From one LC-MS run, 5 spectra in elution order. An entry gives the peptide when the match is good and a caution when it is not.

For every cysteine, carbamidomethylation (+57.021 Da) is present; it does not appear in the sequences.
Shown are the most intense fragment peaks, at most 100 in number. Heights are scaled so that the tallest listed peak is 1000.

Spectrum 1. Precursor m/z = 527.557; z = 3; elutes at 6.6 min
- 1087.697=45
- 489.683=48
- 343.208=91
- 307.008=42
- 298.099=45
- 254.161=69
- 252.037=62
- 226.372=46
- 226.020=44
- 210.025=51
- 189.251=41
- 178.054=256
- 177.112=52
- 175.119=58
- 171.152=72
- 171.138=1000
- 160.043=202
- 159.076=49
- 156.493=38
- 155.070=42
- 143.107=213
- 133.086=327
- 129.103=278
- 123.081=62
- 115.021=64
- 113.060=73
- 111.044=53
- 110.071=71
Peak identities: 110.071 Imm-H, 175.119 y1
Candidate peptides:
1. KAMSCCHCEKNR (confidence 60%)

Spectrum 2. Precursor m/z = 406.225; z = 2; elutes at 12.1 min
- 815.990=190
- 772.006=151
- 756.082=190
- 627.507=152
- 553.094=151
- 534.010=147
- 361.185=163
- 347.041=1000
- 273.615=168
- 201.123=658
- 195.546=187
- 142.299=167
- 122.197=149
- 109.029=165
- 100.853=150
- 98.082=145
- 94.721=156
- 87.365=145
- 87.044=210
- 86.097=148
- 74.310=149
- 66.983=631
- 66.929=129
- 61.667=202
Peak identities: -
Candidate peptides: no reliable match

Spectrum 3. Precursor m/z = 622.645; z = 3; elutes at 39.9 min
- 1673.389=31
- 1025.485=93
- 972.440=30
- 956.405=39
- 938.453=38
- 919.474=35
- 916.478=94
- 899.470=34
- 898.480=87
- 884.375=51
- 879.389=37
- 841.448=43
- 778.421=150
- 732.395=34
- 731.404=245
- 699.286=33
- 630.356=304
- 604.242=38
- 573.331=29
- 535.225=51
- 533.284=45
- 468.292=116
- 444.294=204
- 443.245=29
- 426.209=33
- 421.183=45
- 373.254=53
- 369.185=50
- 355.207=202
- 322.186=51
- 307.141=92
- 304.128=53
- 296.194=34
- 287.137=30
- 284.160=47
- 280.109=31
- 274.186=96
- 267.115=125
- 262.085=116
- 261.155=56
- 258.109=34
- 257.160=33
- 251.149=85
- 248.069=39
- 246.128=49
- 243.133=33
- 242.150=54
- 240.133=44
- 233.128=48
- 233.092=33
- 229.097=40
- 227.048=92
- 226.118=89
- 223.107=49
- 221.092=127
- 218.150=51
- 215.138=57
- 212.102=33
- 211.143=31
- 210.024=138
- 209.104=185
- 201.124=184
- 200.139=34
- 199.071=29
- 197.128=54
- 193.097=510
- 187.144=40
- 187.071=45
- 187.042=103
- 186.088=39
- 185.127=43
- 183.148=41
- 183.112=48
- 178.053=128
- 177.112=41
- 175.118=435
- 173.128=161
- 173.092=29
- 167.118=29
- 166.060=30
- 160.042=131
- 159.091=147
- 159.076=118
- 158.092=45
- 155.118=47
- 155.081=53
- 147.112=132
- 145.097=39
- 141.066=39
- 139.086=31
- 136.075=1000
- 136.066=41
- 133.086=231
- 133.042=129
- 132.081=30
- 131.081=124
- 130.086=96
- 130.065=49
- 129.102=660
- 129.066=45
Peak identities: 136.075 Imm-Y, 158.092 y1-NH3, 173.128 a2, 175.118 y1, 183.112 b2-H2O, 186.088 int. AGG, 201.124 b2, 257.160 y2-NH3, 258.109 int. ADA, 274.186 y2, 287.137 int. GGAT, 296.194 b3-H2O, 373.254 y3, 443.245 b4, 444.294 y4, 573.331 y5, 630.356 y6, 731.404 y7, 841.448 y9-H2O, 898.480 y10-H2O, 899.470 y10-NH3, 916.478 y10
Candidate peptides:
1. ISIEYSADAGGATGEAVVR (confidence 99%)
Formula: C79H128N22O30 | Cleavages seen: 10 of 18

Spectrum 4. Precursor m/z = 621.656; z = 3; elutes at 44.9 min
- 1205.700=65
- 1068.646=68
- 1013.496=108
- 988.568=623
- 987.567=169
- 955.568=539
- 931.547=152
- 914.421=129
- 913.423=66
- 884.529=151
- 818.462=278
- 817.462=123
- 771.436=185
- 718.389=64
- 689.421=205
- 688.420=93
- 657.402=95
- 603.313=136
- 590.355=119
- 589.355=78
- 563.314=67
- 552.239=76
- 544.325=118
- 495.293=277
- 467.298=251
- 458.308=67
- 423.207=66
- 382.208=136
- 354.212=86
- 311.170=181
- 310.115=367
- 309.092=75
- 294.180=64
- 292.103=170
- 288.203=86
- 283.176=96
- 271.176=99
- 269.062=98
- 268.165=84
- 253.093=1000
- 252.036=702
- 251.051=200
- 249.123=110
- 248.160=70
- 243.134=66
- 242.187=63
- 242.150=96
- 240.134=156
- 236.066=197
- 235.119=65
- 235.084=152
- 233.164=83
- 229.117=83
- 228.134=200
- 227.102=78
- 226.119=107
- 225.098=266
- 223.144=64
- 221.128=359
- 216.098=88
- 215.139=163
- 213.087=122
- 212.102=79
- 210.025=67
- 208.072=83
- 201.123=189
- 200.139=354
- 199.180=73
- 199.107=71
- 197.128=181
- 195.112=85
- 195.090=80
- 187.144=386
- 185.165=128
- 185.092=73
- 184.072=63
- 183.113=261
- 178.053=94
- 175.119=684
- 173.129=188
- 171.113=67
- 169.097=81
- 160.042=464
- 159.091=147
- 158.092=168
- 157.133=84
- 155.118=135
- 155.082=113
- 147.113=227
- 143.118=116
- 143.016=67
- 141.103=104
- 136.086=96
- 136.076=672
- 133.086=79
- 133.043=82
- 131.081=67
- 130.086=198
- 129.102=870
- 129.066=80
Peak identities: -
Candidate peptides: no reliable match

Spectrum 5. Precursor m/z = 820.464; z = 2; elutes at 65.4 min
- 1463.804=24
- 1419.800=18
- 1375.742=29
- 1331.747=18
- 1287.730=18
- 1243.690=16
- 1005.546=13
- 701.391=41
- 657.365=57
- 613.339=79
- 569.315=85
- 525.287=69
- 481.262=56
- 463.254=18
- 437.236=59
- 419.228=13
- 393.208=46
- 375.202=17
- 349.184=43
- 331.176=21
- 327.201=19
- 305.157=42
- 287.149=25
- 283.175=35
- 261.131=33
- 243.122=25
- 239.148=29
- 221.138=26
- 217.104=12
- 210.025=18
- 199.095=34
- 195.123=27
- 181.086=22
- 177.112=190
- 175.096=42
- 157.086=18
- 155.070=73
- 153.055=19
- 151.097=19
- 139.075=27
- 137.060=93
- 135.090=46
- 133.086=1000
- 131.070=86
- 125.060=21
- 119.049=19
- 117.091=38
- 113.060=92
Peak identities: -
Candidate peptides: no reliable match

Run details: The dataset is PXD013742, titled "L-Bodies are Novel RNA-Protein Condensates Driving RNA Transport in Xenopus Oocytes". Material from Xenopus laevis was analysed. Recorded for this sample: material: oocyte lysate, cross-linked, size-exclusion void-volume fractions; time: stage II oocyte. Peptides were generated by digestion with trypsin. Recorded on Q Exactive.